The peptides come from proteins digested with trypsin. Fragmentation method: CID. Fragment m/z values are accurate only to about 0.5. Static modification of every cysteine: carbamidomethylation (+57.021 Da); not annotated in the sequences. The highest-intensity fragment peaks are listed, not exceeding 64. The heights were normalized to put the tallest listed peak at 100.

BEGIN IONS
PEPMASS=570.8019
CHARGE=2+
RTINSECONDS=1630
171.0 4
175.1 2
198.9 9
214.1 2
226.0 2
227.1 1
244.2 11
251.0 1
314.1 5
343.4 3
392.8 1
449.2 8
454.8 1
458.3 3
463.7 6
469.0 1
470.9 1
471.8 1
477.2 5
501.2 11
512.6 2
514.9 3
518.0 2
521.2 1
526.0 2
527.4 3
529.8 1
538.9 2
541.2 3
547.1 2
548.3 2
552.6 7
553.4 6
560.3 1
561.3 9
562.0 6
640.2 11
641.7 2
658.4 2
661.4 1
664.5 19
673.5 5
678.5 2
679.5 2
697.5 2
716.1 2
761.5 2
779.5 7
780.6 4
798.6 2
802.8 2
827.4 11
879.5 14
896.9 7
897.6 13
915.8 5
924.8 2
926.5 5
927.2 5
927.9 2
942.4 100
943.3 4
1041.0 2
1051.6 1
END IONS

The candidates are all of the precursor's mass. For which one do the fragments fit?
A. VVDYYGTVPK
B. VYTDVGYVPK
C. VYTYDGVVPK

A - VVDYYGTVPK. Matched fragment ions of the b and y series: 16 for A, 5 for B and 6 for C.

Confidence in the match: almost certain, 99%
Identified fragments: 942.4 [y8]; 664.5 [y6]; 879.5 [b8-H2O]; 897.6 [b8]; 640.2 [b5]; 501.2 [y5]; 244.2 [y2]; 827.4 [y7]; 198.9 [b2]; 449.2 [a4]; 477.2 [b4]; 314.1 [b3]; 943.3 [y8 isotope]; 171.0 [a2]; 343.4 [y3]